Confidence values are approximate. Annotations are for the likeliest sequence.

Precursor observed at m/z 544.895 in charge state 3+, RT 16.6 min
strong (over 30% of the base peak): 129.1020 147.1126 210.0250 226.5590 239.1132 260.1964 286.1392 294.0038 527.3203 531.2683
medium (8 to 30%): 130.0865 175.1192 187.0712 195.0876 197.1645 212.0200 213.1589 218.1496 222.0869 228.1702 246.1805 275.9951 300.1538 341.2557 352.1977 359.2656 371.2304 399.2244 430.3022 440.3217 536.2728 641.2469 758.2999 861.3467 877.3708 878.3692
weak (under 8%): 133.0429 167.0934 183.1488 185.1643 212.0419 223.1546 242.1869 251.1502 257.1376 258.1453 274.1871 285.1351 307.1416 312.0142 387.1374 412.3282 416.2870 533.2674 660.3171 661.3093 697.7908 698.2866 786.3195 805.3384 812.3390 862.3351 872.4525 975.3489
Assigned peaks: y1 147.11, y2 307.14, y5 758.30, y9++ 641.25, y10++ 697.79, b2 239.11, b3 352.20, y1-H2O 129.10, y1-NH3 130.09, imm(C(cam)) 133.04, y10++ 13C 698.29
Proposed peptide: THIPC(+57.02)EHC(+57.02)YQC(+57.02)K (confidence 80%)

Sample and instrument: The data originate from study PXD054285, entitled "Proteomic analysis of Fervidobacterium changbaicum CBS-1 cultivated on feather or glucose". Organism(s): Fervidobacterium changbaicum. Sample details: strain: CBS-1; genome: CP026721. Enzyme: trypsin. Acquisition was done on Orbitrap Exploris 480.